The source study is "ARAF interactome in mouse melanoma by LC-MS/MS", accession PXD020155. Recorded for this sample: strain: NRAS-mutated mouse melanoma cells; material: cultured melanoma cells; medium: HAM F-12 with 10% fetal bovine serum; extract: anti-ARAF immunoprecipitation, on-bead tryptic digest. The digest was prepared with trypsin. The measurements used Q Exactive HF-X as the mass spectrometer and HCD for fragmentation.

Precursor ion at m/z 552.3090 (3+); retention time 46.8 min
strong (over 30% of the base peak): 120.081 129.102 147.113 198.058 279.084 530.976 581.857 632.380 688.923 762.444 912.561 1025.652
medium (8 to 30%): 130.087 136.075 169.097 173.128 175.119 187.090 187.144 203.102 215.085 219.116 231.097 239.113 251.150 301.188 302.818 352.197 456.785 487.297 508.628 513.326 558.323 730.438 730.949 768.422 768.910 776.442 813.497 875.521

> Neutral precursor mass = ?
In daltons, 1653.905, from (m/z − 1.00728) × 3.

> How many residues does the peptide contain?
The peptide has 15 residues.

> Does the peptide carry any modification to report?
Yes, as follows: oxidation on M2.

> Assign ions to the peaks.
{"y(1)-H2O": 129.102, "y(13) 2+": 688.923, "precursor-CH4SO 3+": 530.976, "y(11) 2+": 581.857, "y(1)": 147.113, "y(12) 2+": 632.380, "b(2)": 279.084, "y(9)": 912.561, "y(14) 2+": 762.444, "y(10)": 1025.652, "y(1)-NH3": 130.087, "b(2)-CH4SO": 215.085, "y(8)": 813.497, "y(6)": 558.323, "y(10) 2+": 513.326, "y(14)-CH4SO 2+": 730.438, "internal LTH": 352.197, "y(9) 2+": 456.785, "y(14) 3+": 508.628}

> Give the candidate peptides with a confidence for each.
1. MM(+15.99)LTHLVVRPGLGSK - good, 90%
2. M(+15.99)MLTHLVVRPGLGSK - speculative, 5%
Localization is not certain.